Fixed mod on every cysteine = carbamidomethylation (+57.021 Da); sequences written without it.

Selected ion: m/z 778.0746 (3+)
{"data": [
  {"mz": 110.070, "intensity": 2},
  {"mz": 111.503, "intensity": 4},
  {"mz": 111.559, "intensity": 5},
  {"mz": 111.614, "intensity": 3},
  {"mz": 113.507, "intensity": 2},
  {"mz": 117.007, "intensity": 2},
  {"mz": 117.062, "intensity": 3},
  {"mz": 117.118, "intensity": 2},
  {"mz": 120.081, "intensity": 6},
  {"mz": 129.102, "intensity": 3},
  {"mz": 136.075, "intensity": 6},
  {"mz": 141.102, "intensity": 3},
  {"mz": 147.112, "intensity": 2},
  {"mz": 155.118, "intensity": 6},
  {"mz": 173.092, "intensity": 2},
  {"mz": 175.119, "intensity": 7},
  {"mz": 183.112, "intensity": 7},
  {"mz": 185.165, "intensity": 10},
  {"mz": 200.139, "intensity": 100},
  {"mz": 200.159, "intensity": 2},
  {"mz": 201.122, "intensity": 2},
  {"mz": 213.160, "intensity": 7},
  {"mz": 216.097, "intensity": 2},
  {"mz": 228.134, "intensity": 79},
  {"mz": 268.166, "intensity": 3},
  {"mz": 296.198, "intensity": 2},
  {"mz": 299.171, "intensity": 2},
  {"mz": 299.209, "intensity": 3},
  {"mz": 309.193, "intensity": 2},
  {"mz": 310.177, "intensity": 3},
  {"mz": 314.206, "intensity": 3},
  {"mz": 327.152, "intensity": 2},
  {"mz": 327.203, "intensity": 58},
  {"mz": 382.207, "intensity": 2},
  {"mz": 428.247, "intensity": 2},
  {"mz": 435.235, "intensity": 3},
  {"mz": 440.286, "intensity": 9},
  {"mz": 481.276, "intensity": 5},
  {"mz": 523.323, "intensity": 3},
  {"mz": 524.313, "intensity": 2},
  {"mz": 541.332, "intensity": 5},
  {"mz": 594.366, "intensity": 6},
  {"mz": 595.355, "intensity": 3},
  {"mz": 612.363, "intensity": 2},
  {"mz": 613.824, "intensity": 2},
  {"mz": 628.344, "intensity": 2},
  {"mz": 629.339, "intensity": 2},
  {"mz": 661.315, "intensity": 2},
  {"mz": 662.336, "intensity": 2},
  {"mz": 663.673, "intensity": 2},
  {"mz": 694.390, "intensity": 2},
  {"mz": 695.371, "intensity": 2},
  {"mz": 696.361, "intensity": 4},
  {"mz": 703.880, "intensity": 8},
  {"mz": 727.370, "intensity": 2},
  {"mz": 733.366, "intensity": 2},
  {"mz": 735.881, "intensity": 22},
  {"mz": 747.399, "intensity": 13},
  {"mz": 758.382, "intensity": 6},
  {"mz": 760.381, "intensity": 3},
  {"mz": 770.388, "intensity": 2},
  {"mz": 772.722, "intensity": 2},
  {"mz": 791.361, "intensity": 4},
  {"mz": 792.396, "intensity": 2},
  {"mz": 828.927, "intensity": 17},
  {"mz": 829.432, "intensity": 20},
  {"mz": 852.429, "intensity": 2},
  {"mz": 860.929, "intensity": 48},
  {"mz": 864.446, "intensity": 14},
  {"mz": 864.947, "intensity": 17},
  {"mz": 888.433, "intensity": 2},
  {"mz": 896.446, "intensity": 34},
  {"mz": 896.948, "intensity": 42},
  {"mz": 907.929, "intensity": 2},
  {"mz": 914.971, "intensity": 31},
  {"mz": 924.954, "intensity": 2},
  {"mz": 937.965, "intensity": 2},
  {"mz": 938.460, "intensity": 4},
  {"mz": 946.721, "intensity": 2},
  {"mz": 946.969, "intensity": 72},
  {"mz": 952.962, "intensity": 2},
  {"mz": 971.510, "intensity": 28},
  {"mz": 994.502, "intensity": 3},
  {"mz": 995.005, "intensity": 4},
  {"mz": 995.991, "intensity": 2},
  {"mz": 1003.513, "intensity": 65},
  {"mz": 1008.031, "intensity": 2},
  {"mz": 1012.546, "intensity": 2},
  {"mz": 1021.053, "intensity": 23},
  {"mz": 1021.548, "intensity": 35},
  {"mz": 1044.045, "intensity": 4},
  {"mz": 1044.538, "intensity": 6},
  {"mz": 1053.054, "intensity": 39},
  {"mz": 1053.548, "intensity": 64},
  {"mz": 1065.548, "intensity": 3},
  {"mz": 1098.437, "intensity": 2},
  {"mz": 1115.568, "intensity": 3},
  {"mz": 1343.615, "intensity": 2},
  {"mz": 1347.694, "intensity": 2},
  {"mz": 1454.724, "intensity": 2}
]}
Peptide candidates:
1. NIVLTAYSPFGSPARPPEM[Oxidation]IR | very strong, 99%
Monoisotopic mass: 2331.2045 Da
Bond coverage: 11 of 20
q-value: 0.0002
Peak labels:
y1 175.119
y3 435.235
y6 758.382
y11(2+) 613.824
y13(2+) 735.881
y15(2+) 860.929
y16(2+) 896.446
y17(2+) 946.969
y18(2+) 1003.513
y19(2+) 1053.054
b2 228.134
b3 327.203
b4 440.286
b5 541.332
b13 1347.694
y6-64 694.390
y9-17 1065.548
y13-64(2+) 703.880
y13-17(2+) 727.370
y14-18(2+) 770.388
y15-64(2+) 828.927
y16-64(2+) 864.446
y17-64(2+) 914.971
y17-18(2+) 937.965
y17-17(2+) 938.460
y18-64(2+) 971.510
y18-18(2+) 994.502
y18-17(2+) 995.005
y19-64(2+) 1021.053
y19-18(2+) 1044.045
y19-17(2+) 1044.538
b3-18 309.193
b3-17 310.177
b5-18 523.323
b5-17 524.313
b6-18 594.366
a2 200.139
a3 299.209
int TA 173.092
int IV-28 185.165
int IV 213.160
int VLT-18 296.198
int VLT 314.206
imm. F 120.081
imm. Y 136.075
y15-64(2+) iso1 829.432
y16-64(2+) iso1 864.947
y16(2+) iso1 896.948
y19-64(2+) iso1 1021.548
y19(2+) iso1 1053.548

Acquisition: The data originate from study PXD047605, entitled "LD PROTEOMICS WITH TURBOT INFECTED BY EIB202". Sample species: Scophthalmus maximus. Recorded for this sample: material: liver lipid droplets; time: 48 hours post-injection; treatment: PBS injection (control). Peptides were produced with trypsin as the protease. The peptide ions were fragmented by HCD; the mass spectrometer was Q Exactive HF.